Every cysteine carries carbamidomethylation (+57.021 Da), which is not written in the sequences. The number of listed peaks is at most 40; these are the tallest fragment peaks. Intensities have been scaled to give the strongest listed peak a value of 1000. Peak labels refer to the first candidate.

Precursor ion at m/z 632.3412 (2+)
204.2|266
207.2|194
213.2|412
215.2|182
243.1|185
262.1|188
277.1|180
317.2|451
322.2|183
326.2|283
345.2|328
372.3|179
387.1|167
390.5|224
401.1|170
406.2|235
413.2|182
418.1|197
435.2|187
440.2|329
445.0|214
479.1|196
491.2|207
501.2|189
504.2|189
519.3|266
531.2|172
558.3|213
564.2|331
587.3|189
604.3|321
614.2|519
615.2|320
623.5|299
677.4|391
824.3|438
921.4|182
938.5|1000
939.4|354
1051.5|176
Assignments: 322.2 (y2), 435.2 (y3), 564.2 (y4), 677.4 (y5), 824.3 (y6), 413.2 (y6++), 938.5 (y7), 1051.5 (y8), 213.2 (b2), 326.2 (b3), 440.2 (b4), 587.3 (b5), 418.1 (y3-NH3), 921.4 (y7-NH3), 623.5 (prec-H2O++), 939.4 (y7 13C)
Putative IDs:
* DPINFLELFR - 0.99
Modifications: none
Elemental formula: C60H90N14O16
Monoisotopic mass: 1262.6659 Da
Precursor mass error: +1.5 ppm
Cleavages seen: 7 of 9
From protein: Oligopeptide-binding protein OppA (oppA, P24141)
Organism: Bacillus subtilis
Termini: one end was not made by the enzyme

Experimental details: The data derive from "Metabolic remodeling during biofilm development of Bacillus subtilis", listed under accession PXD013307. Sample from Bacillus subtilis subsp. subtilis NCIB 3610 = ATCC 6051 = DSM 10. Sample conditions: strain: NCIB 3610; material: pellicle biofilm cells; time: 28 h. Protein digestion was performed with trypsin. Fragmentation type: HCD. Expect fragment mass errors of up to 0.5 m/z.